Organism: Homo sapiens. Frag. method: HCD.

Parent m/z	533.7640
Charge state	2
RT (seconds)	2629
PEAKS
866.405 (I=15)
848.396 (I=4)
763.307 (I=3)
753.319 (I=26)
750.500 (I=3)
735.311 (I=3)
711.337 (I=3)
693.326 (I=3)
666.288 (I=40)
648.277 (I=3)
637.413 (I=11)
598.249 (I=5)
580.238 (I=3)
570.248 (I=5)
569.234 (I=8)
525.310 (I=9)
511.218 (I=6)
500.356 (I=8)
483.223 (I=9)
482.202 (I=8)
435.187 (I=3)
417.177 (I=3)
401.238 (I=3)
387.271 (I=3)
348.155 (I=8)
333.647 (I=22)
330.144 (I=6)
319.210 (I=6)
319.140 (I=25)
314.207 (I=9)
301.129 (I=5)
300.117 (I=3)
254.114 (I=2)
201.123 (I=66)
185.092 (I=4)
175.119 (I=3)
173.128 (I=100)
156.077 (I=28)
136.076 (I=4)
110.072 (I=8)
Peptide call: SLLSPSYYH
Est. probability: 0.99
PTMs: none | Calculated monoisotopic mass: 1065.5131 Da | Precursor error: +0.3 ppm | Intensity explained: 83% | From protein: Beta,beta-carotene 15,15'-dioxygenase (BCO1, Q9HAY6) | Protein's organism: Homo sapiens
Peak assignments: Imm-H at 110.072, Imm-Y at 136.076, y1 at 156.077, a2 at 173.128, internal SP at 185.092, b2 at 201.123, y2-H2O at 301.129, b3 at 314.207, y2 at 319.140, internal PSY-H2O at 330.144, y5^2 at 333.647, internal PSY at 348.155, b4 at 401.238, internal SPSY at 435.187, y3 at 482.202, internal PSYY at 511.218, y4 at 569.234, y5-H2O at 648.277, y5 at 666.288, y6-H2O at 735.311, y6 at 753.319, y7-H2O at 848.396, y7 at 866.405